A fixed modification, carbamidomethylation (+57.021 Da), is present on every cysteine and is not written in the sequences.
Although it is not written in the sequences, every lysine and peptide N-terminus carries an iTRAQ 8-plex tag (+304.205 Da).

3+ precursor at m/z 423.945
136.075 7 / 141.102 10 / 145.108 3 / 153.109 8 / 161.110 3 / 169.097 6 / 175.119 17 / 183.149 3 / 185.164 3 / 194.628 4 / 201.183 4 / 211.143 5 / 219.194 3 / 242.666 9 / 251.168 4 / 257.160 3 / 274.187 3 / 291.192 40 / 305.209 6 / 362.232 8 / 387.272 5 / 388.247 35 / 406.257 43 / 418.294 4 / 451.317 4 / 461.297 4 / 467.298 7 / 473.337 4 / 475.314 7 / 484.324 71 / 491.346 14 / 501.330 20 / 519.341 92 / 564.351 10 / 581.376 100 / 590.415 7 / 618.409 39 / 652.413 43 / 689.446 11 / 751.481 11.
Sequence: TLVAPPLVR
Conf.: 99%
PTMs: only the fixed ones; Calculated monoisotopic mass: 1268.8123 Da; Cleavages seen: 8 of 8; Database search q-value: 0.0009; Protein match: Beta-adaptin appendage C-terminal subdomain domain-containing protein (AP4beta, B7G374); Protein positions: 454-462; Taxon: Phaeodactylum tricornutum
Peaks accounted for:
* 141.10 = int. AP-CO
* 169.10 = int. AP
* 175.12 = y1+
* 183.15 = int. PL-CO
* 211.14 = int. PL
* 242.67 = y4++
* 257.16 = y2-NH3+
* 274.19 = y2+
* 291.19 = y5++
* 387.27 = y3+
* 406.26 = b1+
* 467.30 = y4-NH3+
* 484.32 = y4+
* 491.35 = a2+
* 501.33 = b2-H2O+
* 519.34 = b2+
* 564.35 = y5-NH3+
* 581.38 = y5+
* 590.42 = a3+
* 618.41 = b3+
* 652.41 = y6+
* 689.45 = b4+
* 751.48 = y7+

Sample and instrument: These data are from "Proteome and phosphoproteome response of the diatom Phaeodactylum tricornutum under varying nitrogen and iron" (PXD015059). The analysed material came from Phaeodactylum tricornutum. Conditions of this sample: material: cells. The proteins were cleaved with trypsin. The spectra were recorded on LTQ Orbitrap Velos.